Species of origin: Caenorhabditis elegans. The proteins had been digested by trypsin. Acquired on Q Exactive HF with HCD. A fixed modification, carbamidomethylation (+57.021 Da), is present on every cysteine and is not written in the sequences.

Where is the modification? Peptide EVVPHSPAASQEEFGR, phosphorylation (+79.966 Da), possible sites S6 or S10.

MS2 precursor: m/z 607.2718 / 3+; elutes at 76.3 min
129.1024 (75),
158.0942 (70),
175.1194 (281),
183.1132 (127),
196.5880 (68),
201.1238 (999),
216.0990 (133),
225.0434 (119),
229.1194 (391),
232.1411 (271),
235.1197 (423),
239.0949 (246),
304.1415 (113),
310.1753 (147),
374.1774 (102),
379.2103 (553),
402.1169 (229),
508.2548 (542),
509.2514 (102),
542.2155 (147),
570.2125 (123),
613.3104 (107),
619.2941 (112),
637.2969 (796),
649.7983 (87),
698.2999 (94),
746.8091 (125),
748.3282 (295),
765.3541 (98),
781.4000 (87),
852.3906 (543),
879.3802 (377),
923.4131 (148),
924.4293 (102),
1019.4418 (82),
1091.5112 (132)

Placement on S6 fits y7 at 852.3906, y8 at 923.4131 and y10 at 1091.5112; placement on S10 does not. Position of the modification: S6. Written out: EVVPHS[Phospho]PAASQEEFGR.

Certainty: 99%
Fragment matches: 158.0942 (y1-NH3), 175.1194 (y1), 201.1238 (a2), 216.0990 (internal SQ), 229.1194 (b2), 232.1411 (y2), 235.1197 (internal PH), 310.1753 (b3-H2O), 374.1774 (y6-H2O(2+)), 379.2103 (y3), 402.1169 (internal PHS[Phospho]), 508.2548 (y4), 570.2125 (internal PHS[Phospho]PA), 619.2941 (y5-H2O), 637.2969 (y5), 698.2999 (y12(2+)), 746.8091 (y13(2+)), 748.3282 (y6-NH3), 765.3541 (y6), 852.3906 (y7), 879.3802 (b8-H2O), 923.4131 (y8), 1091.5112 (y10)